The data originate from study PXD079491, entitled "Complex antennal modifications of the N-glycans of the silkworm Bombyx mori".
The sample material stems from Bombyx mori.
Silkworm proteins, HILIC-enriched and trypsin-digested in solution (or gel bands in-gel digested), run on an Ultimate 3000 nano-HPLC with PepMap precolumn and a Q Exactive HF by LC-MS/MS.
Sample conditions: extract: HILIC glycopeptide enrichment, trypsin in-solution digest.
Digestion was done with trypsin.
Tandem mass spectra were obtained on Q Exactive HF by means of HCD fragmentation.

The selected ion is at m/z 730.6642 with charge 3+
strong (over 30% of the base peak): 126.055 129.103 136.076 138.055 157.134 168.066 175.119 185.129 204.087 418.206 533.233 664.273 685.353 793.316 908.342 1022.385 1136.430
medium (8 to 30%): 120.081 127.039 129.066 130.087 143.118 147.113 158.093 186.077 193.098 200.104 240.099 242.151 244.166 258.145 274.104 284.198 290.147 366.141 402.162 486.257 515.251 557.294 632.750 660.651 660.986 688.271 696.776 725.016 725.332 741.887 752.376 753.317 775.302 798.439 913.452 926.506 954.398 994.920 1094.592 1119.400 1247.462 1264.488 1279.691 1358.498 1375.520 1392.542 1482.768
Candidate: IAVSDAQLQQNNDEMDQDR - 0.99
Theoretical neutral mass: 2188.9655 Da
Intensity explained: 54%
Cleavages seen: 16 of 18
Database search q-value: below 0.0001
From protein: E1 ubiquitin-activating enzyme (A0A8R2AJ07)
Species: Bombyx mori
Observed mass: 2188.971 Da
Peak annotations: b2 (185.129); y1 (175.119); y5 (664.273); a2 (157.134); y6 (793.316); y7 (908.342); b7 (685.353); y9 (1136.430); y4 (533.233); y8 (1022.385); y3 (418.206); y10 (1264.488); y10-NH3 (1247.462); b8 (798.439); int(QL) (242.151); b3 (284.198); int(AQ) (200.104); y2 (290.147); y11-NH3 (1375.520); y9-NH3 (1119.400); y11 (1392.542); int(SDAQ) (402.162); int(SDA) (274.104); y11++ (696.776); b5 (486.257); y12++ (753.317); y6-H2O (775.302); y10++ (632.750); b6 (557.294); y1-NH3 (158.093); y17-NH3++ (994.920); int(AVS) (258.145)